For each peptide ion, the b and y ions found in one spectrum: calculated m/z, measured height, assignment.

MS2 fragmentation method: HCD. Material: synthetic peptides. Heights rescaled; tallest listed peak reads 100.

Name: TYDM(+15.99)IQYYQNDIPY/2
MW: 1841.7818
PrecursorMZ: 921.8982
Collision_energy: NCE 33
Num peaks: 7
182.081 2 y1
279.134 100 y2
380.145 4 b3
527.181 5 b4
640.265 6 b5
768.323 3 b6
931.387 5 b7

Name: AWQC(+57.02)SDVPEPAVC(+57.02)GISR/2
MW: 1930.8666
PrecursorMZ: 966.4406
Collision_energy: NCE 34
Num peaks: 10
175.119 17 y1
258.124 11 b2
375.235 4 y3
432.257 5 y4
592.287 9 y5
859.445 35 y8
1085.541 100 y10
1184.609 17 y11
1386.668 6 y13
1546.699 16 y14

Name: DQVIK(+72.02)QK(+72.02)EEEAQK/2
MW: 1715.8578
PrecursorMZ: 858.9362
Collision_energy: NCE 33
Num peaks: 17
147.113 12 y1
244.093 100 b2
275.171 5 y2
343.161 53 b3
346.208 11 y3
456.245 8 b4
475.251 7 y4
604.294 12 y5
631.317 6 y9^2+
656.361 3 b5
687.859 3 y10^2+
733.336 14 y6
933.452 24 y7
1061.511 22 y8
1261.627 49 y9
1374.711 24 y10
1473.780 7 y11

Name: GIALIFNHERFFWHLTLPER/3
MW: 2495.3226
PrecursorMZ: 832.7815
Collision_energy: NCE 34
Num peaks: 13
171.113 1 b2
175.119 70 y1
242.150 10 b3
304.162 3 y2
355.234 6 b4
364.719 24 y6^2+
433.248 3 y7^2+
514.298 2 y4
615.346 3 y5
723.388 3 b12^2+
728.430 5 y6
729.429 100 b7
866.488 2 b8

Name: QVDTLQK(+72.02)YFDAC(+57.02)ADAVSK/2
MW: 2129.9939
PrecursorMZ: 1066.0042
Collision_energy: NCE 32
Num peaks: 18
147.113 39 y1
228.134 45 b2
234.145 100 y2
333.213 55 y3
343.161 55 b3
404.250 39 y4
444.209 53 b4
519.277 37 y5
557.293 45 b5
590.314 31 y6
685.352 38 b6
723.832 7 y12^2+
885.468 31 b7
899.901 1 b15^2+
992.951 6 b17^2+
1048.531 42 b8
1310.626 6 b10
1381.663 8 b11